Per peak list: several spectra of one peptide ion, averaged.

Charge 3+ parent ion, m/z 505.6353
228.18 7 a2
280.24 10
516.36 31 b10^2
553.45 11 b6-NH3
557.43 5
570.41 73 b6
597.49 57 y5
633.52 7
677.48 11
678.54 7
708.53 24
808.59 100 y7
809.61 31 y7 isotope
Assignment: RVGAVSHPNLVPLR
Confidence: strong, 90%
PTMs: none
Order not fixed by the main ion series: R1-S6, P8-N9, V11-R14

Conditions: The sample analysed here came from Zea mays. Frag. method: HCD. Low-resolution MS/MS; allow 0.5 m/z on fragment masses.